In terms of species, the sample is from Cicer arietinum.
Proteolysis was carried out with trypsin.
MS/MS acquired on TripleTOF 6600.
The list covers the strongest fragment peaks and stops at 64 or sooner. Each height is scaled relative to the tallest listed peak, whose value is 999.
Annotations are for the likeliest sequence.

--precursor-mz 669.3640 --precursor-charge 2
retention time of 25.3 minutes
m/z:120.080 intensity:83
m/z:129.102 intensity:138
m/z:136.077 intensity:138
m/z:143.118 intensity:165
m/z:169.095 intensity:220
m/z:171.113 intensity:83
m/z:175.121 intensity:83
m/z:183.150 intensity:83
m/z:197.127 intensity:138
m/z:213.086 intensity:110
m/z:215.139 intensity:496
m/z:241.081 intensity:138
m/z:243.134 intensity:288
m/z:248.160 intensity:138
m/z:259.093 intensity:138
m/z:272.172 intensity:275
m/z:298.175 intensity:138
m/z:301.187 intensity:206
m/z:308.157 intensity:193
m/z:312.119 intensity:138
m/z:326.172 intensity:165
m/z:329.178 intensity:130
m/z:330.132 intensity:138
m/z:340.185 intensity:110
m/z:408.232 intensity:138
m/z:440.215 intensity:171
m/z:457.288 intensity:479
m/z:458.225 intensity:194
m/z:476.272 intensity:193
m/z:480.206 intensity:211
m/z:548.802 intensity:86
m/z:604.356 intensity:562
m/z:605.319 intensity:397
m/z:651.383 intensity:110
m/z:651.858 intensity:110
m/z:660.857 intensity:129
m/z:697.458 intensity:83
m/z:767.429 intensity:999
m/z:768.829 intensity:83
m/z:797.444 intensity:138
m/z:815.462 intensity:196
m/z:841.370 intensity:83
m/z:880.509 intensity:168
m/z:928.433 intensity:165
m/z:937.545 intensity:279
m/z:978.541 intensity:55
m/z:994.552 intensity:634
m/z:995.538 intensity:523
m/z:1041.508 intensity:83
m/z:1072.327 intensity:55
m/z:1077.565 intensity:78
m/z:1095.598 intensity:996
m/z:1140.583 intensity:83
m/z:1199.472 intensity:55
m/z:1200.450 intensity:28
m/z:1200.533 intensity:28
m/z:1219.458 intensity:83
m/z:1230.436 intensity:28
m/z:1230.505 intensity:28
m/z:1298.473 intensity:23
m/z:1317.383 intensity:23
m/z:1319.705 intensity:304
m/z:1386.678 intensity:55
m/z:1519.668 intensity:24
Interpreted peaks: {"175.12": "y1", "272.17": "y2", "457.29": "y4", "604.36": "y5", "767.43": "y6", "880.51": "y7", "994.55": "y9", "1095.60": "y10", "243.13": "b2", "458.23": "b5", "326.17": "b3-H2O", "440.22": "b5-H2O", "215.14": "a2", "660.86": "prec-NH3++", "143.12": "int(GI-CO)", "171.11": "int(GI)", "120.08": "imm. F", "136.08": "imm. Y"}
Peptide: ELTGGIYFGKPR (0.99)
Mods: none | Calculated monoisotopic mass: 1336.7139 Da | Cleavages seen: 8 of 11 | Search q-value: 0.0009 | Precursor neutral mass: 1336.713 Da